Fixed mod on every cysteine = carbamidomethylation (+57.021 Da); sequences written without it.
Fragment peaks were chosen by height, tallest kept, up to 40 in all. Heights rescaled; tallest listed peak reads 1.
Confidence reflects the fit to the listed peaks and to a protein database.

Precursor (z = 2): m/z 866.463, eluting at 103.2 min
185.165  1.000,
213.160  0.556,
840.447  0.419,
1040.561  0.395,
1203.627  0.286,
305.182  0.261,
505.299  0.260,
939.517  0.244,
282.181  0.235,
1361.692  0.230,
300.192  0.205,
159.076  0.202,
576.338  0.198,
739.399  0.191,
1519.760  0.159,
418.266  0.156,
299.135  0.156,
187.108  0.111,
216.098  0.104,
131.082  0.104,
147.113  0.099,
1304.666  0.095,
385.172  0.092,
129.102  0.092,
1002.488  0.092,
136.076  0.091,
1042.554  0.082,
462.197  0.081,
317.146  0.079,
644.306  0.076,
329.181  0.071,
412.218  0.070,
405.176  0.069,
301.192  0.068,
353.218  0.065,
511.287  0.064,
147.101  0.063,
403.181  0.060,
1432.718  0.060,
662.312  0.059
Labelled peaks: a2 = 185.165, b2 = 213.160, y8 = 840.447, y10 = 1040.561, y11 = 1203.627, y3 = 305.182, y5 = 505.299, y9 = 939.517, b3-H2O = 282.181, y13 = 1361.692, b3 = 300.192, int. SA = 159.076, y6 = 576.338, y7 = 739.399, y15 = 1519.760, y4 = 418.266, int. VS = 187.108, int. SAG = 216.098, int. SA-CO = 131.082, y1 = 147.113, y12 = 1304.666, y1-H2O = 129.102, Y immonium = 136.076, int. SAGT = 317.146, int. ASIG = 329.181, y8-NH3^2+ = 412.218, b4-H2O = 353.218, b6-H2O = 511.287
ID: LVSAGTYTVTYASIGTK (99%)
Formula: C78H126N18O26
Calculated monoisotopic mass: 1730.9091 Da
Share of listed intensity explained: 86%
Bonds covered: 14 of 16
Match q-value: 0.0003
Neutral mass: 1730.911 Da
Termini: one end was not made by the enzyme
Residues whose order the peaks leave open: L1-V2, G15-T16

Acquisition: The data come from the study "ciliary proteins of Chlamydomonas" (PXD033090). Origin (species): Chlamydomonas reinhardtii. Proteins were cut into peptides with trypsin. Instrument: Q Exactive HF (fragmentation by HCD).